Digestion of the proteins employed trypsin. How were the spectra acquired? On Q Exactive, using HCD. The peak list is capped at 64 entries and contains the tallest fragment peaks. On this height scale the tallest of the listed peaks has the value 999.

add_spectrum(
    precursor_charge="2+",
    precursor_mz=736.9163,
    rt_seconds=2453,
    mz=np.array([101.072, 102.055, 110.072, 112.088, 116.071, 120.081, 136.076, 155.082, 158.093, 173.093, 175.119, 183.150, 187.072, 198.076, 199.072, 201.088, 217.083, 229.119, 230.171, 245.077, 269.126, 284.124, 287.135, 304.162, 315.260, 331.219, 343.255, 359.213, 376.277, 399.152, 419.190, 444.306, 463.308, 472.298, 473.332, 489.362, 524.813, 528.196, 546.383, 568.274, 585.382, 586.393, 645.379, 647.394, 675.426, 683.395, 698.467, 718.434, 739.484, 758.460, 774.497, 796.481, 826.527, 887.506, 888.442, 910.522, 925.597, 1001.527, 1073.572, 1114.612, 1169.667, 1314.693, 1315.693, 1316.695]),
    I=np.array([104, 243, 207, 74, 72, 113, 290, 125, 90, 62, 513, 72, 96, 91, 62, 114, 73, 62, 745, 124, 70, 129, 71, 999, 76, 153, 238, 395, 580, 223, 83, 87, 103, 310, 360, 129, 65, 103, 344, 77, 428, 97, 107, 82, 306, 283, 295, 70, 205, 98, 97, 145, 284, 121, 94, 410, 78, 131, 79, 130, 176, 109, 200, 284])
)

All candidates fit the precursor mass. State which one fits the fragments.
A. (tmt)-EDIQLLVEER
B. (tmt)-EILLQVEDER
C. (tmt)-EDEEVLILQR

The answer is B. Number of matched b and y ions: 5 for A, 13 for B and 3 for C.

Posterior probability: 0.99
Annotated peaks:
- 304.162: y2+
- 230.171: cleaved tag
- 175.119: y1+
- 585.382: b3+
- 359.213: b1+
- 472.298: b2+
- 698.467: b4+
- 826.527: b5+
- 102.055: E immonium
- 1169.667: b8+
- 331.219: a1+
- 1001.527: y8+
- 1114.612: y9+
- 101.072: Q immonium
- 888.442: y7+
- 158.093: y1-NH3+
- 444.306: a2+
- 419.190: y3+
- 925.597: b6+
- 112.088: R-NH3 immonium
- 287.135: y2-NH3+